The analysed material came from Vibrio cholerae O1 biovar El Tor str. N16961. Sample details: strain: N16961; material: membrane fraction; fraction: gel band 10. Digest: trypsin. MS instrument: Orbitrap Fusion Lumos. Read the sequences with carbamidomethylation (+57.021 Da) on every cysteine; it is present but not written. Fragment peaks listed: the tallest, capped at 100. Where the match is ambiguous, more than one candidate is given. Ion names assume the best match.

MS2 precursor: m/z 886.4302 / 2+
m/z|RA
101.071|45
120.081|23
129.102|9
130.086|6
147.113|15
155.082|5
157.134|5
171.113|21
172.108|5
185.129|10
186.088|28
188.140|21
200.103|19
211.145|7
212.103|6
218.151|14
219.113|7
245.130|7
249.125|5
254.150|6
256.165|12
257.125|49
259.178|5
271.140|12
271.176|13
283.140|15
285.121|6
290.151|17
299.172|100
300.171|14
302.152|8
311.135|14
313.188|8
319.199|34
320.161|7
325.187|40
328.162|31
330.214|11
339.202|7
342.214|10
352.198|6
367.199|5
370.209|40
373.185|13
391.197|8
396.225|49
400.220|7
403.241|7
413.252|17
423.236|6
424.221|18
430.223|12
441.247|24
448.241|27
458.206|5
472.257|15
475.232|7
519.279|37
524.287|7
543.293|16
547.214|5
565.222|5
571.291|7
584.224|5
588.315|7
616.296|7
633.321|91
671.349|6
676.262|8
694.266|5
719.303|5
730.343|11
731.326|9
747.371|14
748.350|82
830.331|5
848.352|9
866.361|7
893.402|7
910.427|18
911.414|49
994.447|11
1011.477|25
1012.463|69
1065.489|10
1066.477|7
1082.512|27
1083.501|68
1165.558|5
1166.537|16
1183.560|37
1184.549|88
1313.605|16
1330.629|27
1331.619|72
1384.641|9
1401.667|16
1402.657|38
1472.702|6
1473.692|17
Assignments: {"y1+ +K": 147.11, "y2+ +A": 218.15, "y3+ +T": 319.20, "y4+ +E": 448.24, "y5+ +A": 519.28, "y6+ +N": 633.32, "y7+ +N[Deamidated]": 748.35, "y8+ +Y": 911.41, "y9+ +T": 1012.46, "y10+ +A": 1083.50, "y11+ +T": 1184.55, "y12+ +F": 1331.62, "y13+ +A": 1402.66, "y14+ +A": 1473.69, "b2+ +LG": 171.11, "b3+ +Q": 299.17, "b4+ +A": 370.21, "b5+ +A": 441.25, "b6+ +F": 588.32, "y1-H2O+": 129.10, "y1-NH3+": 130.09, "y6-NH3+": 616.30, "y7-H2O+": 730.34, "y7-NH3+": 731.33, "y8-H2O+": 893.40, "y9-H2O+": 994.45, "y10-H2O+": 1065.49, "y10-NH3+": 1066.48, "y11-H2O+": 1166.54, "y12-H2O+": 1313.61, "y13-H2O+": 1384.64, "b4-H2O+": 352.20, "b5-H2O+": 423.24, "b5-NH3+": 424.22, "b6-NH3+": 571.29, "b7-H2O+": 671.35, "a3+": 271.18, "a4+": 342.21, "a5+": 413.25, "int QA-CO": 172.11, "int GQ": 186.09, "int QA": 200.10, "int AF": 219.11, "int FT": 249.13, "int GQA": 257.13, "int QAA": 271.14, "int AAF": 290.15, "int AFT-H2O": 302.15, "int AFT": 320.16, "int GQAA": 328.16, "int AAFT": 391.20, "imm(Q)": 101.07, "imm(F)": 120.08}
Leading candidate: LGQAAFTATYN[Deamidated]NAETAK
Est. probability: 0.95
Other candidates: nothing close
PTMs: deamidation on N11; Calculated mass: 1770.8424 Da; Error: +1.9 ppm; Matched intensity: 70%; Order not shown by the fragments: L1-G2